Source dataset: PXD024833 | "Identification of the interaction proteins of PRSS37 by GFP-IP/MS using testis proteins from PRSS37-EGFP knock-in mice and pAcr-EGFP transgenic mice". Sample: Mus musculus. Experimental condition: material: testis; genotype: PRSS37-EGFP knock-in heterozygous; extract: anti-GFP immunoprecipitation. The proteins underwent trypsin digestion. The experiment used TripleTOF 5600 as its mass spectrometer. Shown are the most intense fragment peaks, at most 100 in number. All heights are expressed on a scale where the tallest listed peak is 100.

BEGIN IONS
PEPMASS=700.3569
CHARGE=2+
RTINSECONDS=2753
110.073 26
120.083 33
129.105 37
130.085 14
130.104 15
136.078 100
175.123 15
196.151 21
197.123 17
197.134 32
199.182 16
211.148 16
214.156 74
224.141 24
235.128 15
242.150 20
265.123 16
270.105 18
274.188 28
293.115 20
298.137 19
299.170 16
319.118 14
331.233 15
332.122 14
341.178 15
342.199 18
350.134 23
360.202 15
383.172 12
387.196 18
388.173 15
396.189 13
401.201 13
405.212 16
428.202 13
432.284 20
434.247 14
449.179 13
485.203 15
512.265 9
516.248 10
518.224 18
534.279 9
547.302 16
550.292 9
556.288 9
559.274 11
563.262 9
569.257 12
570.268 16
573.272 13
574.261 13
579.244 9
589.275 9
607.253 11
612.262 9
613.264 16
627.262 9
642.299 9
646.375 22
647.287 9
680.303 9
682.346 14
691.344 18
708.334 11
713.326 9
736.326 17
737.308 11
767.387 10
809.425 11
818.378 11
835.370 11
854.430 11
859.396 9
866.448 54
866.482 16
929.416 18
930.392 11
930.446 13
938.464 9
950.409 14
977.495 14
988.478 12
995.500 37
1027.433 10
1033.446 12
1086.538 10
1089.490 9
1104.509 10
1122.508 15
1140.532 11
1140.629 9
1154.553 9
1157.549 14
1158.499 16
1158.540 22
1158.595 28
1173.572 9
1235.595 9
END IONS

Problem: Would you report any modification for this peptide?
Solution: No.

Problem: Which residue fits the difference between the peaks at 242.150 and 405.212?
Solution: Peak-to-peak difference 163.062; matches tyrosine (Y), residue mass 163.063.

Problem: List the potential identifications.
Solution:
- QLYEGYVDTALK [confident]

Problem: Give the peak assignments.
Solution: 130.085 (y1-NH3), 136.078 (imm(Y)), 214.156 (a2), 224.141 (b2-H2O), 242.150 (b2), 331.233 (y3), 332.122 (internal-YEG-H2O), 350.134 (internal-YEG), 387.196 (b3-H2O), 401.201 (internal-DTAL), 405.212 (b3), 432.284 (y4), 516.248 (b4-H2O), 547.302 (y5), 573.272 (b5-H2O), 574.261 (b5-NH3), 646.375 (y6), 691.344 (parent-H2O++), 736.326 (b6-H2O), 737.308 (b6-NH3), 809.425 (y7), 866.448 (y8), 950.409 (b8-H2O), 977.495 (y9-H2O), 995.500 (y9), 1122.508 (b10-H2O), 1140.532 (b10), 1235.595 (b11-H2O)

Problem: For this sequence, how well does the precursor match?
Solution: Theoretical m/z = 700.3588, thus error = -2.7 ppm.

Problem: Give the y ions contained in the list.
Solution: y3, y4, y5, y6, y7, y8 and y9.